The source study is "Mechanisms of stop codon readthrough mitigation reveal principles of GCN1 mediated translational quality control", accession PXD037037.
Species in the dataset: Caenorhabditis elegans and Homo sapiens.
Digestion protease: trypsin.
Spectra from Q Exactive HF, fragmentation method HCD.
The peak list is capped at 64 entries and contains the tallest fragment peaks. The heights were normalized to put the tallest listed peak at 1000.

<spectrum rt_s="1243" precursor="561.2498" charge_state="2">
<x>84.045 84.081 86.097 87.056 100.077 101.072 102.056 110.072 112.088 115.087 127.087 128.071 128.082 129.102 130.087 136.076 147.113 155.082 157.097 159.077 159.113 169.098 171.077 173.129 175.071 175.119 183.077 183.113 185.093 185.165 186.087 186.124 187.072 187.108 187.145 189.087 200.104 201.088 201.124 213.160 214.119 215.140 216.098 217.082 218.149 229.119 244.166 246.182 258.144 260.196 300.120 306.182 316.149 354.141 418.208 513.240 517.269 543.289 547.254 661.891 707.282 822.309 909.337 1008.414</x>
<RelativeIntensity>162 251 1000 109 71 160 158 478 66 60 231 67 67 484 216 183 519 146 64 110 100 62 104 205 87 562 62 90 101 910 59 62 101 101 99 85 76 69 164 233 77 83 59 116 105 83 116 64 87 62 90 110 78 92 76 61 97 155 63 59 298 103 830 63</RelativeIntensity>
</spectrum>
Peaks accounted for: 175.12 [y1] | 418.21 [y3] | 547.25 [y4] | 707.28 [y5] | 354.14 [y5++] | 822.31 [y6] | 909.34 [y7] | 1008.41 [y8] | 213.16 [b2] | 185.17 [a2] | 84.05 [E-H2O immonium] | 86.10 [L/I immonium] | 101.07 [Q immonium] | 102.06 [E immonium] | 112.09 [R-NH3 immonium]
Peptide matches:
#1 LVSDC[+57.0215]EQDR	99%
Mods: carbamidomethylation on C5 | Molecular formula: C43H72N14O19S | Monoisotopic mass: 1120.4819 Da | Matched intensity: 44% | Cleavages seen: 7 of 8 | From protein: MPN domain-containing protein (CELE_F25H2.4, Q93568) | Neutral mass: 1120.485 Da | Order not fixed by the main ion series: Q7-D8